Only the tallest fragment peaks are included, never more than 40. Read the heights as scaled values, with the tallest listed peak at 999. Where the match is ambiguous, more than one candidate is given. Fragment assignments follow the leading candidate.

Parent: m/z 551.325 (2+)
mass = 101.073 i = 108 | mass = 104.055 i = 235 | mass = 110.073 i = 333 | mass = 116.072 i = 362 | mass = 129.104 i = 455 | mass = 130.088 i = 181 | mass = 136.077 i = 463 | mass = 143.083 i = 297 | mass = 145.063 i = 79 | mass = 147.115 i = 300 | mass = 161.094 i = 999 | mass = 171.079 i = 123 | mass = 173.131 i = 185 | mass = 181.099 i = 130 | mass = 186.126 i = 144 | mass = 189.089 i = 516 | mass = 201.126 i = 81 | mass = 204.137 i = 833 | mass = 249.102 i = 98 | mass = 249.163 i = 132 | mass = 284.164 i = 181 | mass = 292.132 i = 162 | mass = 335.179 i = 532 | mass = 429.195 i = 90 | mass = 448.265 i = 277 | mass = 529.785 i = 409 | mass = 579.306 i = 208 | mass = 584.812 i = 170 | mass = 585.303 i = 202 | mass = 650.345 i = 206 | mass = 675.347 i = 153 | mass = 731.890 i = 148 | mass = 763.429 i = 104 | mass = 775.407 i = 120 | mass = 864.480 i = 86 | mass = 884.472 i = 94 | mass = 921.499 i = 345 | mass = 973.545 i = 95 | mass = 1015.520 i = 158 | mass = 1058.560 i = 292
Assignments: y(1) +K = 147.115, y(8) = 973.545, y(1)-H2O = 129.104, y(1)-NH3 = 130.088
Possible identities:
1. KDWLAEVIK | 0.90
Molecular formula: C52H84N12O14 | Matched intensity: 10% | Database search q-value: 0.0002 | Precursor neutral mass: 1100.635 Da

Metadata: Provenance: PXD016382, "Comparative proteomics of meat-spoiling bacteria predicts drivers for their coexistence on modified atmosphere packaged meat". Sample conditions: material: bacterial cells; medium: meat simulation medium; time: exponential growth phase. Protein digestion was performed with trypsin. Acquired on Q Exactive HF-X with HCD.